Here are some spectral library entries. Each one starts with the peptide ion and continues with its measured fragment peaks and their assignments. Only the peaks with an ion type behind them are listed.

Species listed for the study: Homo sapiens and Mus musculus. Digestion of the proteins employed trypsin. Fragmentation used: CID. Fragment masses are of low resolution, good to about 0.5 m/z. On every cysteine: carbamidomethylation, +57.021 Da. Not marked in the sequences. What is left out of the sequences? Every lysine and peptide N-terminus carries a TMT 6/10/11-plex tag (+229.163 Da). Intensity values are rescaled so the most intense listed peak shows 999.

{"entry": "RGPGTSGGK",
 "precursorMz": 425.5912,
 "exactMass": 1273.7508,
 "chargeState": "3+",
 "mass_to_charge": [290.17,375.95,386.11,393.09,407.74,416.28,419.58,433.24,450.19,490.21,491.32,577.24,678.20,832.36],
 "ab": [140,210,45,130,220,999,594,214,38,385,109,196,45,39],
 "assignment": ["b4-H2O^2","y1","b1","b6^2","y7-H2O^2","y2-NH3 or y7^2","parent-H2O^3","y2","b8^2","y3","y3 M+1","y4","y5","y7"]}
Reliability: 99%

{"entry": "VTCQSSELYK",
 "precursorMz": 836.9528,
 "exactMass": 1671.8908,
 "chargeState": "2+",
 "mass_to_charge": [329.25,376.18,539.27,652.19,764.26,805.27,806.10,828.10,892.33,955.50,1021.48,1134.33,1297.26,1298.32,1344.23],
 "ab": [156,264,375,437,151,412,244,999,148,152,513,255,460,172,476],
 "assignment": ["b1","y1","y2","y3","y4-NH3","b5","b5 M+1","parent-H2O^2","b6","y6","b7","b8","b9","b9 M+1","y9"]}
Reliability: 99%

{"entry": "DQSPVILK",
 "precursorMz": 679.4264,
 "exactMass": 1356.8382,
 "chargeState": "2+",
 "mass_to_charge": [345.01,472.99,473.98,489.15,532.06,560.12,602.27,670.49,701.45,756.20,757.39,798.35,799.46,869.26,870.07,885.39,982.37,983.43,1013.35,1014.30],
 "ab": [410,250,83,498,158,581,223,999,103,193,99,616,206,240,91,262,258,110,213,102],
 "assignment": ["b1","b2","b2 M+1","y2","a3","b3","y3","parent-H2O^2","y4","b5","b5 M+1","y5","y5 M+1","b6","b6 M+1","y6","b7","b7 M+1","y7","y7 M+1"]}
Reliability: 99%

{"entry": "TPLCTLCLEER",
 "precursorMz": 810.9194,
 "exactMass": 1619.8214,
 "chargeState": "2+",
 "mass_to_charge": [303.23,304.05,331.13,1075.25,1080.45,1188.33,1273.31,1274.41,1290.31,1291.28,1317.38],
 "ab": [75,127,328,148,92,88,178,91,999,623,204],
 "assignment": ["a1","y2","b1","b7","y8","b8","y10-NH3","y10-NH3 M+1","y10","y10 M+1","b9"]}
Reliability: 95%

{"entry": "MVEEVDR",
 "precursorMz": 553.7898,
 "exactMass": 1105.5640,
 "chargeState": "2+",
 "mass_to_charge": [174.95,273.09,361.05,389.26,545.10,589.05,590.09,647.23,718.21,719.23,746.26,747.12,817.36,932.32,933.35],
 "ab": [338,46,104,368,572,258,62,98,516,160,142,52,148,999,316],
 "assignment": ["y1","y2-NH3","b1","y3","parent-H2O^2","b3","b3 M+1","y5","b4","b4 M+1","y6","y6 M+1","b5","b6","b6 M+1"]}
Reliability: 99%

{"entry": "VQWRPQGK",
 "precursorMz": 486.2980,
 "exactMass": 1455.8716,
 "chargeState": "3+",
 "mass_to_charge": [159.05,301.18,329.50,376.15,400.21,433.17,457.20,458.24,500.81,544.21,564.91,658.29,659.39,782.36,783.32],
 "ab": [72,151,703,148,957,495,634,68,197,86,650,999,249,279,84],
 "assignment": ["Imm-W","a1","y4^2","y1","b4^2","y2","b2","b2 M+1","y6^2","y3-NH3","y7^2","y4","y4 M+1","b4-NH3","b4-NH3 M+1"]}
Reliability: 99%